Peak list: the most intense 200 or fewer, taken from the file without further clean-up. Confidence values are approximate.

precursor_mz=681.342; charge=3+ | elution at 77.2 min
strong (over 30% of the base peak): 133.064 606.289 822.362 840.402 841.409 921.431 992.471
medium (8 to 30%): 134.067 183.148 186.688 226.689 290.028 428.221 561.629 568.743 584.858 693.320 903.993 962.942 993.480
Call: QELPVSGEPLAVESPM[Oxidation]TNK [strong, 90%]
Formula: C87H144N22O32S | Calculated monoisotopic mass: 2041.0038 Da | Bonds covered: 6 of 18 | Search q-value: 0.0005 | Precursor neutral mass: 2041.004 Da | Stretches of unproven order: Q1-E8, P9-L10, P15-K19
Labelled peaks:
y5 606.289
y6 693.320
y7 822.362
y8 921.431
y9 992.471
b8 840.402
y9 iso1 993.480

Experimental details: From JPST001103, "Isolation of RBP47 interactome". Species sampled: Arabidopsis thaliana. Conditions of this sample: material: leaf; extract: anti-GFP immunoprecipitate, on-bead tryptic digest. Proteolysis was carried out with trypsin. Instrument: LTQ Orbitrap.